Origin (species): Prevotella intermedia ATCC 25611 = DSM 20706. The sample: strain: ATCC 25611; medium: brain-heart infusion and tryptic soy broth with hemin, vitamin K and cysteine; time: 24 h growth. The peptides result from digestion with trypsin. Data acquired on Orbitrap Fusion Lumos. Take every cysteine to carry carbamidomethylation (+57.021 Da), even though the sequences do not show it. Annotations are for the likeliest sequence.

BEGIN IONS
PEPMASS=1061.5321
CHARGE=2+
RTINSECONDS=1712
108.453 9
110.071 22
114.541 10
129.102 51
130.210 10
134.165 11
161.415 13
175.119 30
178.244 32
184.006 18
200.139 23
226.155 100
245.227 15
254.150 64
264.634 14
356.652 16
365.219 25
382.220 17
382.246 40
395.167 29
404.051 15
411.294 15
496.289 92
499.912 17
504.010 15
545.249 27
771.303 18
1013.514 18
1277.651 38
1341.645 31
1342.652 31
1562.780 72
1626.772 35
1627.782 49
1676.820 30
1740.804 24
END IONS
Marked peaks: 545.249 (y4); 1341.645 (y12); 1626.772 (y15); 1740.804 (y16); 254.150 (b2); 382.246 (b3); 496.289 (b4); 129.102 (y1-H2O); 1277.651 (y12-CH4SO); 1562.780 (y15-CH4SO); 1676.820 (y16-CH4SO); 365.219 (b3-NH3); 226.155 (a2); 110.071 (imm. H); 1342.652 (y12 M+1); 1627.782 (y15 M+1)
Assignment: (+26)-NLKNPTSPEAGTLEVM(ox)HNK
Assignment confidence: 0.35
Other candidates: anything else, 0.65